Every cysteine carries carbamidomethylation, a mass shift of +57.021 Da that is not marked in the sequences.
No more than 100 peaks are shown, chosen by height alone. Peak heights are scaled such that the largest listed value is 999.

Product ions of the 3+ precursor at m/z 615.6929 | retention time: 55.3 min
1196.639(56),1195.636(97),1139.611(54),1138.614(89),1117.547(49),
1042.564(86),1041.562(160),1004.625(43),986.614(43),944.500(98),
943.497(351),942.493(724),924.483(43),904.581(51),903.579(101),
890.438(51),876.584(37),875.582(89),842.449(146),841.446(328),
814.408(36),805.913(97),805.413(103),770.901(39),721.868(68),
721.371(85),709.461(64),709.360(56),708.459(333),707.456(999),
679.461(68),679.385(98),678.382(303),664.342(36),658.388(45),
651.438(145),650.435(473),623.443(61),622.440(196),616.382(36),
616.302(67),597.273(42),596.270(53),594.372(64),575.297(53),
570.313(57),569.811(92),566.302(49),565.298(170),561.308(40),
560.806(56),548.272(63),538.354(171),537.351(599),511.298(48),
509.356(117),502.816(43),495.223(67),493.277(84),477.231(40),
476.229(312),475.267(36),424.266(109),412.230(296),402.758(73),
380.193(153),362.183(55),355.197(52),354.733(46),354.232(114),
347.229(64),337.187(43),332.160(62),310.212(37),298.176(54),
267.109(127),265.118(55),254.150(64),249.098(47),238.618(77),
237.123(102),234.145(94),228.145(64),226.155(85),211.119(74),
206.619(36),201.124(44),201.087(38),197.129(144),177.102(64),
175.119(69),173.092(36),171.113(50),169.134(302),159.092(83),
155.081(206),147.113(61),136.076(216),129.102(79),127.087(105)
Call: ARPVLIGPVTYLW[+31.9898]LSK
P(correct): 90%
PTMs: dioxidation on W13 | Formula: C88H141N21O22 | Theoretical neutral mass: 1844.0560 Da | Protein's organism: Cupriavidus necator | Neutral mass: 1844.057 Da | Residues the ladder does not order: A1-R2, P3-V4
Identified fragments: y1 (147.113); y2 (234.145); y3 (347.229); y4 (565.298); y5 (678.382); y6 (841.446); y7 (942.493); y8 (1041.562); y9 (1138.614); y9++ (569.811); y10 (1195.636); b2 (228.145); b4 (424.266); b5 (537.351); b6 (650.435); b7 (707.456); b7++ (354.232); b8++ (402.758); b9 (903.579); b10 (1004.625); b10++ (502.816); y1-H2O (129.102); y4-NH3 (548.272); y7-H2O (924.483); y9-H2O++ (560.806); b2-NH3 (211.119); b10-H2O (986.614); a5 (509.356); a6 (622.440); a7 (679.461); a9 (875.582); int. GP-CO (127.087); int. GP (155.081); int. PV-CO (169.134); int. IG (171.113); int. PV (197.129); int. VT (201.124); int. TY-CO (237.123); int. GPV (254.150); int. TY (265.118); int. PVT (298.176); int. PVL (310.212); int. LW[+31.9898] (332.160); int. GPVT (355.197); int. YLW[+31.9898] (495.223); int. TYLW[+31.9898] (596.270); immonium Y (136.076); immonium W (159.092); b7++ isotope (354.733); b5 isotope (538.354); y9-H2O++ isotope (561.308); y4 isotope (566.302); y9++ isotope (570.313); int. TYLW[+31.9898] isotope (597.273); a6 isotope (623.443); b6 isotope (651.438); y5 isotope (679.385); b7 isotope (708.459); b7 2nd isotope (709.461); y6 isotope (842.449); a9 isotope (876.584); b9 isotope (904.581); y7 isotope (943.497); y7 2nd isotope (944.500); y8 isotope (1042.564); y9 isotope (1139.611); y10 isotope (1196.639)

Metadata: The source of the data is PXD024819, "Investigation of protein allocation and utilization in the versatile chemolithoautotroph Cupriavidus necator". Organism(s): Cupriavidus necator H16. Experimental condition: strain: H16 (DSM 428); genome: GCA_000009285.2; material: whole cells; setting: chemostat steady state; medium: minimal medium, ammonium limitation (fructose carbon source); dilution rate: 0.25 per hour. Digestion of the proteins employed trypsin. The measurements used Q Exactive HF as the mass spectrometer and HCD for fragmentation.